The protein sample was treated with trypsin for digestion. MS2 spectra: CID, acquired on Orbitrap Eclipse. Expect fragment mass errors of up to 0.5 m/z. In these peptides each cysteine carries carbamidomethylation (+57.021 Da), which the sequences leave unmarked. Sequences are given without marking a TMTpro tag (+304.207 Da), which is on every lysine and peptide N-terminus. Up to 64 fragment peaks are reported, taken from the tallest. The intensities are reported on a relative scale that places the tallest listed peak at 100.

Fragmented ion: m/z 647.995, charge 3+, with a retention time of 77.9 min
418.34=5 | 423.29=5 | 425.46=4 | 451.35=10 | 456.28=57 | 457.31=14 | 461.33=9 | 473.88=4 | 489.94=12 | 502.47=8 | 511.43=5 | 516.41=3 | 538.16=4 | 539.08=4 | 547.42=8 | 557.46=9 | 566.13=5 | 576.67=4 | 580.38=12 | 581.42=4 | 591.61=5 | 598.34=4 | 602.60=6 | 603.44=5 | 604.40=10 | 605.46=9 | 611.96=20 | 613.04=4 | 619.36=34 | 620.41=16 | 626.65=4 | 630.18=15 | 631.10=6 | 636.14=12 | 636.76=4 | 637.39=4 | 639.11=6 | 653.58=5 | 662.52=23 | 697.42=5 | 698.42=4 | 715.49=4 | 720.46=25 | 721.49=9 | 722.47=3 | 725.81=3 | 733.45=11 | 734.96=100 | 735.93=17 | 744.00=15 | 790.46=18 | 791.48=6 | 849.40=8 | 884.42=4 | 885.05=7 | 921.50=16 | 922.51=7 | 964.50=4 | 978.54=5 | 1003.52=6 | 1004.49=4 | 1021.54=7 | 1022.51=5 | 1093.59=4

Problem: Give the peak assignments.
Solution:
456.28	y4
619.36	y5 +Y
720.46	y6 +T
964.50	y8 +DE
1021.54	y9 +G
511.43	y9^2
418.34	b1 +L
604.40	b2 +W
733.45	b3 +E
790.46	b4 +G
921.50	b5 +M
461.33	b5^2
978.54	b6 +G
489.94	b6^2
1093.59	b7 +D
547.42	b7^2
611.96	b8^2 +E
662.52	b9^2 +T
744.00	b10^2 +Y
884.42	b13^2 +PLA
1003.52	y9-H2O
502.47	y9-H2O^2
734.96	b10-H2O^2
457.31	y4 13C
620.41	y5 13C
721.49	y6 13C
791.48	b4 13C
922.51	b5 13C
1022.51	y9 13C

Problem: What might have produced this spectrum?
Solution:
1) LWEGMGDETYPLAR: 0.99